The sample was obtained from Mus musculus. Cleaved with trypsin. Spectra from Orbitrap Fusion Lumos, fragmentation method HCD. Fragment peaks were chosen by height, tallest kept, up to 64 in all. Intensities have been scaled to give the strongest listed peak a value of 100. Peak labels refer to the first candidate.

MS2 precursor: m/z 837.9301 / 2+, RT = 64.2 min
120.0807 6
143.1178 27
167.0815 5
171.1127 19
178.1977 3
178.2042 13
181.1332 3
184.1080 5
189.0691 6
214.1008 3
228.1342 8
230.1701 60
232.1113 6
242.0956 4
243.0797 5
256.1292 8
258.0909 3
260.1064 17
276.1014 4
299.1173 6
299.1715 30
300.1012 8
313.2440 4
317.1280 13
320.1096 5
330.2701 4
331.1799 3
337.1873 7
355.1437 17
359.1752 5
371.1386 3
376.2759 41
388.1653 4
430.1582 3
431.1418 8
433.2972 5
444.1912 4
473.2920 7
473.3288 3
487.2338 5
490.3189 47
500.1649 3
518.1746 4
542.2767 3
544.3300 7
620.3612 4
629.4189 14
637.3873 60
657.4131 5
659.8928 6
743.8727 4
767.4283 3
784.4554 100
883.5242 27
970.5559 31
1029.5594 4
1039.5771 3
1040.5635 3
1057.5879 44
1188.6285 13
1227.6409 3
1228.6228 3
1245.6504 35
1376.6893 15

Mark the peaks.
y1 376.2759, y2 490.3189, y3 637.3873, y4 784.4554, y5 883.5242, y6 970.5559, y7 1057.5879, y8 1188.6285, y9 1245.6504, y10 1376.6893, b2 171.1127, b3 299.1715, b5 487.2338, y2-NH3 473.2920, y3-NH3 620.3612, y4-NH3 767.4283, y7-H2O 1039.5771, y7-NH3 1040.5635, y9-H2O 1227.6409, y9-NH3 1228.6228, y11-H2O 2+ 743.8727, a2 143.1178, internal MG 189.0691, internal VQ 228.1342, internal QM-CO 232.1113, internal GMS-H2O 258.0909, internal QM 260.1064, internal GMS 276.1014, internal QMG 317.1280, internal MGM 320.1096, internal VQM 359.1752, imm F 120.0807, tag ion 230.1701

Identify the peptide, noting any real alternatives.
AVQMGMSSVFFNK(tmt)
How sure: confident, 99%